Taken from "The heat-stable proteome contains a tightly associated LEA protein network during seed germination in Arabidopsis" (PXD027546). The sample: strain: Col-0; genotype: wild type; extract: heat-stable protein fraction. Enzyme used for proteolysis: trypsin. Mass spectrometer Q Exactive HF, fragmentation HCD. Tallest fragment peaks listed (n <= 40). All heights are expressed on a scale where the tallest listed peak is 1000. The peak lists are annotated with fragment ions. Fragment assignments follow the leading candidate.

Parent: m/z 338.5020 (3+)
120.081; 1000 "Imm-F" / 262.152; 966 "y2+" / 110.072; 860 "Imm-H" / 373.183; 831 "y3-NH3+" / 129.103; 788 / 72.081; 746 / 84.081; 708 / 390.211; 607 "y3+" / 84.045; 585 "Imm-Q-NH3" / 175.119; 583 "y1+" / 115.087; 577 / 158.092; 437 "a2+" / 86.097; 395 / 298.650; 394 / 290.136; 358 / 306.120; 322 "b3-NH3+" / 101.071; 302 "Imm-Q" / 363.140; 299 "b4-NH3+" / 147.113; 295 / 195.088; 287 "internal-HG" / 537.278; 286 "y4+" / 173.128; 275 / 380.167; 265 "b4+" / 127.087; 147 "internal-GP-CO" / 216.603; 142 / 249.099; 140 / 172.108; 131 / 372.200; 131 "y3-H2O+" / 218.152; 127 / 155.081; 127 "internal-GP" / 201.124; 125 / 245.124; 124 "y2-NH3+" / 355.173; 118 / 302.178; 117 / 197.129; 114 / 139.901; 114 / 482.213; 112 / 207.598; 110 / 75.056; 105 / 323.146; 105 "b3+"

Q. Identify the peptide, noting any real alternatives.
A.
  GQHGPFQSR (confidence 98%)

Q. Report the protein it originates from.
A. 2S seed storage protein 2 (AT2S2, P15458), residues 129 to 137 (shared; other genes: 2).

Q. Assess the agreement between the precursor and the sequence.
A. The m/z should be 338.5019 in theory, so the error is +0.3 ppm.